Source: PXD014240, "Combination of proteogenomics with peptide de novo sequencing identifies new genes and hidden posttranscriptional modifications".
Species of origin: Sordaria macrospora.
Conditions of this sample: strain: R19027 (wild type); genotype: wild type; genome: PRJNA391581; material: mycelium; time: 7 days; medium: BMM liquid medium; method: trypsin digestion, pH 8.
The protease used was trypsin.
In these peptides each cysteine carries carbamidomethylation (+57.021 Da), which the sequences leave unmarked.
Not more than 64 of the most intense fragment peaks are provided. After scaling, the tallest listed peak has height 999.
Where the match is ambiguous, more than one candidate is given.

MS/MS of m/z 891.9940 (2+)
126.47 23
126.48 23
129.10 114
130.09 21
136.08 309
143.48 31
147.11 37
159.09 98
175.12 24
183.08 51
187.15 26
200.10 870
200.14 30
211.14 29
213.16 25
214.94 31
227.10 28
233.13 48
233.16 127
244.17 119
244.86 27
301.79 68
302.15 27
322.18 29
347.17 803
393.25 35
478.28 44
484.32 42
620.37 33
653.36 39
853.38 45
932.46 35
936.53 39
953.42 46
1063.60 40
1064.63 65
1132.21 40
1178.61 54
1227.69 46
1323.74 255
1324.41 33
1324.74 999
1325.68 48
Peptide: AQFIPYGATLTNLFVK, good
Formula: C86H131N19O22
Precursor error: +1.0 ppm
Intensity explained: 52%
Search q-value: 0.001
Protein match: Aldose 1-epimerase (SMACR_05694, A0A8S8ZW59)
Ion assignments:
126.47 23 ?
126.48 23 ?
129.10 114 y1-H2O
130.09 21 y1-NH3
136.08 309 imm Y
143.48 31 ?
147.11 37 y1
159.09 98 ?
175.12 24 ?
183.08 51 b2-NH3
187.15 26 ?
200.10 870 b2
200.14 30 ?
211.14 29 int. IP
213.16 25 ?
214.94 31 ?
227.10 28 ?
233.13 48 ?
233.16 127 ?
244.17 119 ?
244.86 27 ?
301.79 68 ?
302.15 27 ?
322.18 29 ?
347.17 803 b3
393.25 35 y3
478.28 44 ?
484.32 42 ?
620.37 33 y5
653.36 39 y12-H2O 2+
853.38 45 ?
932.46 35 ?
936.53 39 ?
953.42 46 ?
1063.60 40 ?
1064.63 65 ?
1132.21 40 ?
1178.61 54 ?
1227.69 46 ?
1323.74 255 y12
1324.41 33 ?
1324.74 999 ?
1325.68 48 ?